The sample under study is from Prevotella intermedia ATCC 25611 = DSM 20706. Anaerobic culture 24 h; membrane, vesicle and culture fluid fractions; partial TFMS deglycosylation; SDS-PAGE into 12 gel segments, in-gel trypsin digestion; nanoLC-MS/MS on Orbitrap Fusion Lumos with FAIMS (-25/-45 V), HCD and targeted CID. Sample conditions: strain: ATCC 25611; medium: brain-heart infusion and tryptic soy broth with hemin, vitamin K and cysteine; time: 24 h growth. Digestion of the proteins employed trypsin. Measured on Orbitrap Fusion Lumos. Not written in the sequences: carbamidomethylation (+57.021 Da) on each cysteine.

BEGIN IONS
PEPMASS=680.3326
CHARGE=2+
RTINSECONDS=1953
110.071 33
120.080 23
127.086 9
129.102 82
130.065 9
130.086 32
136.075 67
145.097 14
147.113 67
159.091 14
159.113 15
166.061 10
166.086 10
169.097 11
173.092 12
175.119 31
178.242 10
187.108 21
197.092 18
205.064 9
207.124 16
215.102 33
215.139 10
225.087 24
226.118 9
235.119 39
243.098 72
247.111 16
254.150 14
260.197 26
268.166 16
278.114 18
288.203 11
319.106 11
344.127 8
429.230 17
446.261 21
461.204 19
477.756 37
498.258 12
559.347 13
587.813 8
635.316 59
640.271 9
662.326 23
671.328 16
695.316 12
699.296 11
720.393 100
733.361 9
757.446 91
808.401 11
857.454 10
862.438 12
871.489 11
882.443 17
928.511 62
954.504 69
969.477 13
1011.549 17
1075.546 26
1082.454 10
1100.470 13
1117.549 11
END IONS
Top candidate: (+42.01)-EAYPHPYEALK (65%)
Neutral mass: 1358.651 Da
Ion assignments: {"110.071": "immonium H", "129.102": "y1-H2O", "130.086": "y1-NH3", "136.075": "immonium Y", "147.113": "y1", "207.124": "int PH-CO", "215.102": "a2", "225.087": "b2-H2O", "235.119": "int PH", "243.098": "b2", "260.197": "y2", "429.230": "y7²⁺", "461.204": "int PYEA", "477.756": "y8²⁺", "640.271": "b5", "671.328": "p-H2O²⁺", "695.316": "int PHPYEA", "720.393": "y6", "857.454": "y7", "954.504": "y8", "1082.454": "b9-H2O", "1100.470": "b9"}